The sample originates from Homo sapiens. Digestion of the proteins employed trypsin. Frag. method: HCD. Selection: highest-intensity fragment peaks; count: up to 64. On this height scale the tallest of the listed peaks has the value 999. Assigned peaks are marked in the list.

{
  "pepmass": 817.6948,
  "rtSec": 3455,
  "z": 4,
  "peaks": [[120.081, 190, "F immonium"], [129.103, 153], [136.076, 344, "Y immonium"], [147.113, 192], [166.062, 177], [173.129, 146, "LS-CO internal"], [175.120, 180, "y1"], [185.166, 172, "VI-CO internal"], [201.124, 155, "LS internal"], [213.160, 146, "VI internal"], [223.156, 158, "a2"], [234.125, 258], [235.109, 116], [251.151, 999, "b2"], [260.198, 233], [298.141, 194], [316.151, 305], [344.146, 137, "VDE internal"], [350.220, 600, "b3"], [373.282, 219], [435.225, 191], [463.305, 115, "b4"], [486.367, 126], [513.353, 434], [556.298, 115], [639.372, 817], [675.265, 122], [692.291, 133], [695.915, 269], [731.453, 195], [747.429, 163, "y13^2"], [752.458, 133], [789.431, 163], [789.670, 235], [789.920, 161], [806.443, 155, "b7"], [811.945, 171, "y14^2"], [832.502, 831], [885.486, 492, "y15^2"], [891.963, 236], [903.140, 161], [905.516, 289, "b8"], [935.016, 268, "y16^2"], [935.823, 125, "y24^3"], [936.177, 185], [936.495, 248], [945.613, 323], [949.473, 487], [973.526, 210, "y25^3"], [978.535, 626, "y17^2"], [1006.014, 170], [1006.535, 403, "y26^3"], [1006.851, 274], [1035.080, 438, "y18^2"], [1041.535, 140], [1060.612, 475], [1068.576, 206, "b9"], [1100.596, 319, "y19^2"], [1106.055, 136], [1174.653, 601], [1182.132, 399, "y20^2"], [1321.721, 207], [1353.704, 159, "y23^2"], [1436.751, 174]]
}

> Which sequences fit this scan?
LHVIVDEVYMLSVFEKSVGYRSVLSLER (prob. 99%)

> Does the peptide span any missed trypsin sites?
2 in total, after K16 and R21.

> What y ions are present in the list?
y1, y13, y14, y15, y16, y17, y18, y19, y20, y23, y24, y25 and y26.

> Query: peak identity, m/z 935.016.
The peak at m/z 935.016 is assigned to y16^2, which represents the last 16 residues (VFEKSVGYRSVLSLER), charge 2+.

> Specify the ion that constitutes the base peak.
That's b2 at m/z 251.151, in other words the first 2 residues (LH), charge 1+.